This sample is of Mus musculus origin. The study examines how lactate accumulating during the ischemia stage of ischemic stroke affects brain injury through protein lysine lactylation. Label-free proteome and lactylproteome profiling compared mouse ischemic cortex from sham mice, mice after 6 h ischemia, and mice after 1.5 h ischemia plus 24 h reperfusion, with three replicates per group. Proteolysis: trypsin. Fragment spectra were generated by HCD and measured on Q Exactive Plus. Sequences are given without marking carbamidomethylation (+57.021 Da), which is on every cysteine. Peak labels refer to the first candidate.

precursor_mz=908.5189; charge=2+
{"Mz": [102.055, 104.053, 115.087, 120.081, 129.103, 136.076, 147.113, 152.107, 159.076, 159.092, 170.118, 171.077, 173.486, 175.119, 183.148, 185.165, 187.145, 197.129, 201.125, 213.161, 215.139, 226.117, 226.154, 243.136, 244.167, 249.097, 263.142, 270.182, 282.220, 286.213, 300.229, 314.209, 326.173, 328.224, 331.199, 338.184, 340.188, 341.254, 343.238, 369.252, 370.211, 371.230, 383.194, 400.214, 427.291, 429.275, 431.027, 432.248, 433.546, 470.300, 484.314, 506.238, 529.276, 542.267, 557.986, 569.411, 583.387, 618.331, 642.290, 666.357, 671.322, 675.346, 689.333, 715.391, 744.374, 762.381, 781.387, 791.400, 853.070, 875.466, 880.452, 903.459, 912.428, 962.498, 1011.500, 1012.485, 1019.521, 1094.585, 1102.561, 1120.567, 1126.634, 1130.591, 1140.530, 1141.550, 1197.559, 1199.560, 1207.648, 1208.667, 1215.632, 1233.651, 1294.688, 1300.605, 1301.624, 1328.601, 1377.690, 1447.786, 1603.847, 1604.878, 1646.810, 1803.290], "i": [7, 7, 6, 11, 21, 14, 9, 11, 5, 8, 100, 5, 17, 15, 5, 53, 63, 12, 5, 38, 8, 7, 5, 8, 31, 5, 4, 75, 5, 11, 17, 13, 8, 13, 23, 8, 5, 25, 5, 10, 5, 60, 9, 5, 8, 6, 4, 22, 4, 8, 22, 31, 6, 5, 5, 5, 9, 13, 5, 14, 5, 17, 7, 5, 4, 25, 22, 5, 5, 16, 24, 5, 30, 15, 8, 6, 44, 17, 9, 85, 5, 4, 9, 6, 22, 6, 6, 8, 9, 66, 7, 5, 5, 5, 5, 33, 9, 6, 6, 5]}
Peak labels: 147.113 (y(1)), 244.167 (y(2)), 331.199 (y(3)), 432.248 (y(4)), 618.331 (y(5)), 675.346 (y(6)), 762.381 (y(7)), 875.466 (y(8)), 962.498 (y(9)), 1019.521 (y(10)), 1120.567 (y(11)), 1233.651 (y(12)), 1447.786 (y(13)), 213.161 (b(2)), 270.182 (b(3)), 369.252 (b(4)), 583.387 (b(5)), 129.103 (y(1)-H2O), 226.154 (y(2)-H2O), 744.374 (y(7)-H2O), 1102.561 (y(11)-H2O), 1215.632 (y(12)-H2O), 715.391 (y(13)-H2O++), 185.165 (a(2)), 341.254 (a(4)), 159.076 (internal TG), 187.145 (internal LT-CO), 197.129 (internal LT-H2O), 201.125 (internal SL), 215.139 (internal LT), 286.213 (internal VK(hib)-CO), 300.229 (internal K(hib)L-CO), 314.209 (internal VK(hib)), 328.224 (internal K(hib)L), 371.230 (internal GVK(hib)), 427.291 (internal VK(hib)L), 429.275 (internal K(hib)LT), 484.314 (internal IGVK(hib)), 159.092 (imm W)
Top hit: VIGVK(hib)LTGSLSGWTSPK
Match confidence: 90%
Chemical formula: C83H138N20O25 | Monoisotopic mass: 1815.0142 Da | Error: +5.0 ppm | Bonds covered: 15 of 16 | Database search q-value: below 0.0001 | Protein: Aconitate hydratase, mitochondrial (Aco2, Q99KI0) | Protein's organism: Mus musculus | Observed mass: 1815.023 Da